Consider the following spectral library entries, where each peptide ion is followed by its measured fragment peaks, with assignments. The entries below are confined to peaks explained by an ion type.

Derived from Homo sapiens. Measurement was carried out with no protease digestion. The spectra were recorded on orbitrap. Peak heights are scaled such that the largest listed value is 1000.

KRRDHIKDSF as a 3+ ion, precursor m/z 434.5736
110.071=255 imm(H) | 120.081=1000 imm(F) | 166.086=441 y_1 | 223.156=85 internal-HI-CO | 251.151=103 internal-HI |
516.297=89 b_8-H2O^2 | 539.305=151 b_4-NH3 | 556.330=487 b_4 | 676.364=216 b_5-NH3 | 693.388=244 b_5 |
778.480=215 a_6 | 806.471=197 b_6 | 934.568=289 b_7 | 1031.586=113 b_8-H2O | 1032.570=142 b_8-NH3 |
1049.598=495 b_8 | 1136.617=108 b_9 | 1301.712=104 p
Probability correct: 99%

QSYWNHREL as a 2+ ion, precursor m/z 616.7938
110.071=445 imm(H) | 136.076=1000 imm(Y) | 159.092=573 imm(W) | 188.103=109 a_2 | 198.087=226 b_2-H2O |
216.098=95 b_2 | 361.151=106 b_3-H2O | 417.246=166 y_3 | 554.305=350 y_4 | 651.321=157 y_5-NH3 |
668.348=635 y_5 | 837.400=186 y_6-NH3 | 854.427=641 y_6 | 1017.490=411 y_7 | 1101.485=112 b_8 |
1104.523=215 y_8
Probability correct: 99%

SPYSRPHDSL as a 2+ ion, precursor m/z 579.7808
110.071=105 imm(H) | 132.102=65 y_1 | 136.076=480 imm(Y) | 157.097=547 a_2 | 185.092=246 b_2 |
219.134=46 y_2 | 235.119=81 internal-PH | 407.204=67 internal-YSR | 504.257=46 internal-PYSR | 568.273=133 y_5 |
591.289=87 b_5 | 724.374=48 y_6 | 738.369=51 internal-PYSRPH | 811.405=622 y_7 | 940.430=258 b_8 |
956.455=92 y_8-H2O | 957.445=85 y_8-NH3 | 958.440=96 y_8-NH3 iso1 | 974.468=1000 y_8 | 1053.511=126 y_9-H2O |
1071.522=409 y_9
Probability correct: 99%

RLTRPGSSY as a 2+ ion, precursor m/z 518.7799
112.087=22 imm(R-NH3) | 136.076=86 imm(Y) | 182.081=116 y_1 | 269.113=40 y_2 | 428.243=23 b_8^2 |
509.775=37 p-H2O^2 | 510.220=41 y_5 | 510.315=80 b_4-NH3 | 664.389=68 b_6-NH3 | 751.422=55 b_7-NH3 |
767.368=75 y_7 | 838.450=22 b_8-NH3 | 880.452=108 y_8 | 1036.553=1000 p
Probability correct: 99%